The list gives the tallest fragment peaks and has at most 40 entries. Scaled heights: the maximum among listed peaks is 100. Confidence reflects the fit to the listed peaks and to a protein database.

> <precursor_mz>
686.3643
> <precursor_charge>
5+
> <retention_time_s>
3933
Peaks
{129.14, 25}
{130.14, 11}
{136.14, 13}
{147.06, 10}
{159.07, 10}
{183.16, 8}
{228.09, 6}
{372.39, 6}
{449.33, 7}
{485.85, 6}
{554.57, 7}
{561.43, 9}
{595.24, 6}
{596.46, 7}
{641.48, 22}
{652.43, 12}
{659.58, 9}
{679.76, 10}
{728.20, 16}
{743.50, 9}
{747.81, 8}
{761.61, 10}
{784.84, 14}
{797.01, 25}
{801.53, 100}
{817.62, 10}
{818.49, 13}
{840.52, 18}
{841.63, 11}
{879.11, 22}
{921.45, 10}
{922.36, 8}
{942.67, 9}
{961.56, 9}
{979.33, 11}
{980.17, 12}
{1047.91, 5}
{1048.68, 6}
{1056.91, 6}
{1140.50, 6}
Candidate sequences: {"AGVPLRVEGPPDKEVHLILYHWTHSFSSQK": "90%"}
Mods: none
Formula: C158H239N43O43
Calculated monoisotopic mass: 3426.7837 Da
Error: +0.4 ppm
Matched intensity: 29%
Protein match: Ganglioside-induced differentiation-associated protein 1 (Gdap1, O88741)
Order taken from the database: A1-V3, P4-P10, P11-D12, E14-V15, I18-H21, T23-S25, S27-Q29
Fragment assignments:
147.06: y(1) +K
449.33: y(4) +SSQ
596.46: y(5) +F
921.45: y(8) +THS
554.57: y(9)^2 +W
817.62: y(13)^2
942.67: y(15)^2 +HL
1056.91: y(17)^2 +EV
747.81: y(18)^3 +K
818.49: y(20)^3 +PD
228.09: b(3) +AGV
561.43: b(16)^3
129.14: b(2) or y(1)-H2O
136.14: Y immonium
159.07: W immonium

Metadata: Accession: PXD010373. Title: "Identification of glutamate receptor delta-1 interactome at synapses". The specimen is from Mus musculus. Experimental condition: strain: Swiss; material: brain synaptic membrane fraction; time: postnatal day 15; extract: immunoprecipitation, on-bead tryptic digest. Proteins were subjected to digestion with trypsin. Recorded with HCD fragmentation (instrument: Orbitrap Fusion Lumos). Fragments were measured at unit resolution, so match them within 0.5 m/z.